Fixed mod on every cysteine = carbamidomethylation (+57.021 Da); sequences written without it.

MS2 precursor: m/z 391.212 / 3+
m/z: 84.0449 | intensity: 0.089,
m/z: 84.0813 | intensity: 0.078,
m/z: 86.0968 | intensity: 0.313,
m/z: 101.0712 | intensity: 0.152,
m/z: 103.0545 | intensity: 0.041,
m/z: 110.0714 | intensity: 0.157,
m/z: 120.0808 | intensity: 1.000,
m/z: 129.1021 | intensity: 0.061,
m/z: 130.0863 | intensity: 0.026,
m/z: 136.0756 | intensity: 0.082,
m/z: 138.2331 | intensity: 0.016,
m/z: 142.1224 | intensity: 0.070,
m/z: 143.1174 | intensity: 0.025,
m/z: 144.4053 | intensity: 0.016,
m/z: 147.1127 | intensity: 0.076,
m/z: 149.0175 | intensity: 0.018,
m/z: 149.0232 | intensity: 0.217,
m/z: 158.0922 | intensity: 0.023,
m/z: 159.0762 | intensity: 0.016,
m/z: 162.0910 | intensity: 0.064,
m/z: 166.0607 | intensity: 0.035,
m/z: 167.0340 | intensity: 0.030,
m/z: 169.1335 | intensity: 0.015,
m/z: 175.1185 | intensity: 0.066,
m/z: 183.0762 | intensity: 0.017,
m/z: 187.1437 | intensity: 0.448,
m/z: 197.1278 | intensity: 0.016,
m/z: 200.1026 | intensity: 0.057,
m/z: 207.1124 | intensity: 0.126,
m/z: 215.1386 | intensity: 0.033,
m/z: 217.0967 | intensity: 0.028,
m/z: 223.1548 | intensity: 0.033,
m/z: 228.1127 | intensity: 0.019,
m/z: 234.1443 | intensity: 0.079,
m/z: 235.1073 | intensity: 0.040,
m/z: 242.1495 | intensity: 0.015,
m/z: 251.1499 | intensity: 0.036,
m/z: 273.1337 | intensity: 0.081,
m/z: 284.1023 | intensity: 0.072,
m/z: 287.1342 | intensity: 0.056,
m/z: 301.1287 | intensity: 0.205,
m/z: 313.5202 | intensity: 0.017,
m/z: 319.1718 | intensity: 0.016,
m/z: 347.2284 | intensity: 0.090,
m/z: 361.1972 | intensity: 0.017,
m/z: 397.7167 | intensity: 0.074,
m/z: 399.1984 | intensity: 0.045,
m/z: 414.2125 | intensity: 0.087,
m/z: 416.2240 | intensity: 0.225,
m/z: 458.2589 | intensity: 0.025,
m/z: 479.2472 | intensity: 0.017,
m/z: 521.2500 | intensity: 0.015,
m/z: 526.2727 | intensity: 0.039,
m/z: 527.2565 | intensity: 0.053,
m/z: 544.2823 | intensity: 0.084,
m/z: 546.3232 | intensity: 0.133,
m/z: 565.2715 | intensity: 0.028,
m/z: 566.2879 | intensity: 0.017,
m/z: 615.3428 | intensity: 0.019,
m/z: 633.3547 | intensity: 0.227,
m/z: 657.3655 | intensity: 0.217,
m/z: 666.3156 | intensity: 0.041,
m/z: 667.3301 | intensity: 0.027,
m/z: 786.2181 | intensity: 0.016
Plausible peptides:
1. TIYHLQPSGR [confident, 99%]
Theoretical neutral mass: 1170.6146 Da | Intensity explained: 41% | Observed mass: 1170.614 Da | Residues whose order the peaks leave open: T1-I2, S8-G9
Matched peaks:
m/z: 84.0449 | intensity: 0.089 | annotation: imm. Q-NH3,
m/z: 84.0813 | intensity: 0.078 | annotation: unknown,
m/z: 86.0968 | intensity: 0.313 | annotation: imm. L/I,
m/z: 101.0712 | intensity: 0.152 | annotation: imm. Q,
m/z: 103.0545 | intensity: 0.041 | annotation: unknown,
m/z: 110.0714 | intensity: 0.157 | annotation: imm. H,
m/z: 120.0808 | intensity: 1.000 | annotation: unknown,
m/z: 129.1021 | intensity: 0.061 | annotation: unknown,
m/z: 130.0863 | intensity: 0.026 | annotation: unknown,
m/z: 136.0756 | intensity: 0.082 | annotation: imm. Y,
m/z: 138.2331 | intensity: 0.016 | annotation: unknown,
m/z: 142.1224 | intensity: 0.070 | annotation: unknown,
m/z: 143.1174 | intensity: 0.025 | annotation: unknown,
m/z: 144.4053 | intensity: 0.016 | annotation: unknown,
m/z: 147.1127 | intensity: 0.076 | annotation: unknown,
m/z: 149.0175 | intensity: 0.018 | annotation: unknown,
m/z: 149.0232 | intensity: 0.217 | annotation: unknown,
m/z: 158.0922 | intensity: 0.023 | annotation: y1-NH3,
m/z: 159.0762 | intensity: 0.016 | annotation: unknown,
m/z: 162.0910 | intensity: 0.064 | annotation: unknown,
m/z: 166.0607 | intensity: 0.035 | annotation: unknown,
m/z: 167.0340 | intensity: 0.030 | annotation: unknown,
m/z: 169.1335 | intensity: 0.015 | annotation: unknown,
m/z: 175.1185 | intensity: 0.066 | annotation: y1,
m/z: 183.0762 | intensity: 0.017 | annotation: unknown,
m/z: 187.1437 | intensity: 0.448 | annotation: a2,
m/z: 197.1278 | intensity: 0.016 | annotation: b2-H2O,
m/z: 200.1026 | intensity: 0.057 | annotation: y4-NH3²⁺,
m/z: 207.1124 | intensity: 0.126 | annotation: unknown,
m/z: 215.1386 | intensity: 0.033 | annotation: b2,
m/z: 217.0967 | intensity: 0.028 | annotation: unknown,
m/z: 223.1548 | intensity: 0.033 | annotation: unknown,
m/z: 228.1127 | intensity: 0.019 | annotation: unknown,
m/z: 234.1443 | intensity: 0.079 | annotation: unknown,
m/z: 235.1073 | intensity: 0.040 | annotation: unknown,
m/z: 242.1495 | intensity: 0.015 | annotation: unknown,
m/z: 251.1499 | intensity: 0.036 | annotation: unknown,
m/z: 273.1337 | intensity: 0.081 | annotation: unknown,
m/z: 284.1023 | intensity: 0.072 | annotation: unknown,
m/z: 287.1342 | intensity: 0.056 | annotation: unknown,
m/z: 301.1287 | intensity: 0.205 | annotation: unknown,
m/z: 313.5202 | intensity: 0.017 | annotation: unknown,
m/z: 319.1718 | intensity: 0.016 | annotation: y3,
m/z: 347.2284 | intensity: 0.090 | annotation: unknown,
m/z: 361.1972 | intensity: 0.017 | annotation: unknown,
m/z: 397.7167 | intensity: 0.074 | annotation: y7²⁺,
m/z: 399.1984 | intensity: 0.045 | annotation: y4-NH3,
m/z: 414.2125 | intensity: 0.087 | annotation: internal IYH,
m/z: 416.2240 | intensity: 0.225 | annotation: y4,
m/z: 458.2589 | intensity: 0.025 | annotation: unknown,
m/z: 479.2472 | intensity: 0.017 | annotation: y8²⁺,
m/z: 521.2500 | intensity: 0.015 | annotation: unknown,
m/z: 526.2727 | intensity: 0.039 | annotation: y5-H2O,
m/z: 527.2565 | intensity: 0.053 | annotation: y5-NH3,
m/z: 544.2823 | intensity: 0.084 | annotation: y5,
m/z: 546.3232 | intensity: 0.133 | annotation: unknown,
m/z: 565.2715 | intensity: 0.028 | annotation: unknown,
m/z: 566.2879 | intensity: 0.017 | annotation: unknown,
m/z: 615.3428 | intensity: 0.019 | annotation: unknown,
m/z: 633.3547 | intensity: 0.227 | annotation: unknown,
m/z: 657.3655 | intensity: 0.217 | annotation: y6,
m/z: 666.3156 | intensity: 0.041 | annotation: unknown,
m/z: 667.3301 | intensity: 0.027 | annotation: unknown,
m/z: 786.2181 | intensity: 0.016 | annotation: unknown

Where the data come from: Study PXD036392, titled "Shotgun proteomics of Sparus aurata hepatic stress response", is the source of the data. This sample is of Sparus aurata origin. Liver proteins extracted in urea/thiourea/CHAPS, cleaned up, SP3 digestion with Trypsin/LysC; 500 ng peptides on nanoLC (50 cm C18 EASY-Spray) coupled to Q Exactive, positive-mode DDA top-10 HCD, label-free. Experimental condition: material: liver; trial: overcrowding; time: 54 days. Proteolysis was carried out with trypsin. Spectra from Q Exactive.